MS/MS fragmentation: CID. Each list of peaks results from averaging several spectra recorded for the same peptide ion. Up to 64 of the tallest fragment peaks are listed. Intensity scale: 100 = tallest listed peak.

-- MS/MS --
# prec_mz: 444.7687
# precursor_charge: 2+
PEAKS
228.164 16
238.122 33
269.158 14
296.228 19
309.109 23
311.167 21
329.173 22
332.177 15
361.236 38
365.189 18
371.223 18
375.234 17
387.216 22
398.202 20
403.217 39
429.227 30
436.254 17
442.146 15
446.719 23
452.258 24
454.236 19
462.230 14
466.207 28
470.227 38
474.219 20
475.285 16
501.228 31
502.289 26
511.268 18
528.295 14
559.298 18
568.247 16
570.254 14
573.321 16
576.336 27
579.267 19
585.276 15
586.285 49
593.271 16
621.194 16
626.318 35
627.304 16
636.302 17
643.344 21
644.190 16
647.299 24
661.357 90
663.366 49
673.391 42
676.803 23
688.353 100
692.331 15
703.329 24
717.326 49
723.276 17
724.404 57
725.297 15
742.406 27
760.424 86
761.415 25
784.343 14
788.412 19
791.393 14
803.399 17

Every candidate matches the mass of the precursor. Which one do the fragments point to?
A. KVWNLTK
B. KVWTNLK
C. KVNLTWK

Option A: KVWNLTK.

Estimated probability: 0.99
Annotated peaks: 361.236 = y3 | 475.285 = y4 | 661.357 = y5 | 760.424 = y6 | 228.164 = b2 | 528.295 = b4 | 742.406 = b6 | 643.344 = y5-H2O | 511.268 = b4-NH3 | 724.404 = b6-H2O | 436.254 = parent-NH3 2+ | 311.167 = int NLT-H2O | 329.173 = int NLT | 761.415 = y6 isotope